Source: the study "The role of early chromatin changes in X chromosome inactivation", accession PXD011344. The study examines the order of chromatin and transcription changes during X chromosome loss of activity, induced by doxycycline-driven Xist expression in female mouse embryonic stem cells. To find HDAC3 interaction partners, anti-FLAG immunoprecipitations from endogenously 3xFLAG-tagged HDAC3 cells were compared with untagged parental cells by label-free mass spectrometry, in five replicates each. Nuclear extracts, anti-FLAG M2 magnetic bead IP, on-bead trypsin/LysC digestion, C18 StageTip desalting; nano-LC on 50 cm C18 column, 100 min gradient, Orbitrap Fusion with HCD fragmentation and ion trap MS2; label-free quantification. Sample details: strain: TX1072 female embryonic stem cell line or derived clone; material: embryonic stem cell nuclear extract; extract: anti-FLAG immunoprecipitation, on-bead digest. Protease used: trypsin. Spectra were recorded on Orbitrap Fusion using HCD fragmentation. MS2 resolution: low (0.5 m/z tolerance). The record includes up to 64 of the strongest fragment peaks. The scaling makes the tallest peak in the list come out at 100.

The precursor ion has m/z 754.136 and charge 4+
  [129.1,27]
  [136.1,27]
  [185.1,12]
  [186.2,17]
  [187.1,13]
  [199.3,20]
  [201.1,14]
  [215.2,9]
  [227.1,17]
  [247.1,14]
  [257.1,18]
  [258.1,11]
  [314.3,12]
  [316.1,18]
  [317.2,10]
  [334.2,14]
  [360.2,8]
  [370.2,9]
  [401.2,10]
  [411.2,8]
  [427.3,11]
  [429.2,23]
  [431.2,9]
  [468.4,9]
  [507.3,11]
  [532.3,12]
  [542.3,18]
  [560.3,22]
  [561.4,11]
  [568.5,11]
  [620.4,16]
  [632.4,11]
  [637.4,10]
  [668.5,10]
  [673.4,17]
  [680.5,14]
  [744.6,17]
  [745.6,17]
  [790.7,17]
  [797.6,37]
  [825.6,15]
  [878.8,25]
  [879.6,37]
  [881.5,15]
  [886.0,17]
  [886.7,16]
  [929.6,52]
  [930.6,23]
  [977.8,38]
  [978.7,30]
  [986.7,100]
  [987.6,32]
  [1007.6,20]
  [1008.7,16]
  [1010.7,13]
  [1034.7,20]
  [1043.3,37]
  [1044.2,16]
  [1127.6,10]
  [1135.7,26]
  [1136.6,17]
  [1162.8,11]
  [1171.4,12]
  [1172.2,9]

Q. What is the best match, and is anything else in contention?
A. MDSLLIAGQINTYCQNIKEFTAQNLGK, secure

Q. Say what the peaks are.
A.
m/z 431.2: y4
m/z 1007.6: y9
m/z 568.5: y10^2+
m/z 797.6: y14^2+
m/z 986.7: y17^2+
m/z 1043.3: y18^2+
m/z 1171.4: y21^2+
m/z 247.1: b2
m/z 334.2: b3
m/z 560.3: b5
m/z 673.4: b6
m/z 744.6: b7
m/z 129.1: y1-H2O
m/z 186.2: y2-H2O
m/z 977.8: y17-H2O^2+
m/z 429.2: b4-H2O
m/z 316.1: b3-H2O or y6^2+
m/z 532.3: y14^3+ or a5
m/z 542.3: b5-H2O or y5-NH3
m/z 878.8: y8 or y15^2+
m/z 929.6: b9 or y16^2+
m/z 1135.7: y10 or y20^2+
m/z 136.1: Imm-Y
m/z 561.4: b5 iso1
m/z 1008.7: y9 iso1